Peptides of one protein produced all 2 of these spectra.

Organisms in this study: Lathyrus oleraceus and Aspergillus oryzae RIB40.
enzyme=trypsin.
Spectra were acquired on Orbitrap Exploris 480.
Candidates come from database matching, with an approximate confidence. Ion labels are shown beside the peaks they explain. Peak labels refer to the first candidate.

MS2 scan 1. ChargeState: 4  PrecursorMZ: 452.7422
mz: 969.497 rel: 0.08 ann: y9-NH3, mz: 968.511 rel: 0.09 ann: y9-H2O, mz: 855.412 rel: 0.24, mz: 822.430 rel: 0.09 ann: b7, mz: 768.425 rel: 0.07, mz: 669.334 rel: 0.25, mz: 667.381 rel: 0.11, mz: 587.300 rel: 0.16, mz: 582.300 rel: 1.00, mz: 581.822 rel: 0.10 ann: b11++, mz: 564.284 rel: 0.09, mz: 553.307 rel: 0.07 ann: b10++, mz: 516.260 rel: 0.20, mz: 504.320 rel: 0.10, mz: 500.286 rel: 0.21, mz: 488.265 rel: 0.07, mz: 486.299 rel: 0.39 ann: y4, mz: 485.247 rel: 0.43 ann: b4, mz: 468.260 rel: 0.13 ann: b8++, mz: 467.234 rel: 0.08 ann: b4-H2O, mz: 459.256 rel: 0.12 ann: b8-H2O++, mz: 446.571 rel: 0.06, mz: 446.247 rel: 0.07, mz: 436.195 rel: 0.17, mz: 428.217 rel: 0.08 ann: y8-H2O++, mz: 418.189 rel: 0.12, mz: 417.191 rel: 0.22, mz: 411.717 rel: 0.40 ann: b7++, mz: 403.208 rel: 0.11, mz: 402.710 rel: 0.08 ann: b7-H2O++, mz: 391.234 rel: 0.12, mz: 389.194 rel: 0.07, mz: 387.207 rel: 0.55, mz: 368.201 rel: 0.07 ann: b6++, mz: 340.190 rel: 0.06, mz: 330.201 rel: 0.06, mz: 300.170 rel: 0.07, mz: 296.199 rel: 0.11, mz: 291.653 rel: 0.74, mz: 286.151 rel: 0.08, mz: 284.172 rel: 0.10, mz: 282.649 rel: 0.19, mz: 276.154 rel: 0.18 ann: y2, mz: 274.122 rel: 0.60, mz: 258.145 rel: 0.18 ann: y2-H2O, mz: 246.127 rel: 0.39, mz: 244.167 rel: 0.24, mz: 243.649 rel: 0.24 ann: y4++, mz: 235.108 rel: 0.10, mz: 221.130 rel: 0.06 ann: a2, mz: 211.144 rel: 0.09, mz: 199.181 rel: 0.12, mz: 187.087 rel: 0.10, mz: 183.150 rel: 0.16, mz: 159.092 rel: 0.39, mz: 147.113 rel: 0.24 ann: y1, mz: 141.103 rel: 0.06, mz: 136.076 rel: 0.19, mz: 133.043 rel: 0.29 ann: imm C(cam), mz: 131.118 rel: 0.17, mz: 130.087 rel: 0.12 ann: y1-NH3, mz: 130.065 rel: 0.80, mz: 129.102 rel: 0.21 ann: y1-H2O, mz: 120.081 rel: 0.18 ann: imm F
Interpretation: TFHVIHSILGGC(cam)PIEK (confidence 0.99)
Another precursor seems to contribute: IC(cam)IIWSPGGSHK, 3+, precursor 452.23. Ions: 274.122 = b2, 284.172 = y2, 387.207 = b3, 582.300 = y6, 669.334 = y7, 855.412 = y8

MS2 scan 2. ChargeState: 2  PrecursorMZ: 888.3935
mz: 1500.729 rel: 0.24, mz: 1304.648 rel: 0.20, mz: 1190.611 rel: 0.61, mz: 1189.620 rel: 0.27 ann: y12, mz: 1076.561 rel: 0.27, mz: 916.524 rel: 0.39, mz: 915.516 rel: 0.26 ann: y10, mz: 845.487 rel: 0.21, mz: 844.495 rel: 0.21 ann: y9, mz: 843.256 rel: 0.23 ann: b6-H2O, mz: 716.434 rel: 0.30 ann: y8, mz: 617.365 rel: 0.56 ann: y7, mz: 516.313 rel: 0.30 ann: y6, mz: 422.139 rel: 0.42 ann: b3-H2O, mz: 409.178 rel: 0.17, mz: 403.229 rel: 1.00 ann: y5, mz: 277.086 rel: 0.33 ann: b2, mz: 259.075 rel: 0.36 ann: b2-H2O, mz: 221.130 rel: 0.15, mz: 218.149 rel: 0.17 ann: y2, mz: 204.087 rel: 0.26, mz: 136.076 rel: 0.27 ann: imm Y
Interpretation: EM(ox)YM(ox)NC(cam)AQVTIGGAAK (confidence 0.99)

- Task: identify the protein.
  DNA, SC023 (AO090023000525, Q2UHA2, Aspergillus oryzae).

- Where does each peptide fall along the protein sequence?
  TFHVIHSILGGCPIEK (102-117), EMYMNCAQVTIGGAAK (146-161).

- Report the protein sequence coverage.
  32 of the 346 residues, or 9%.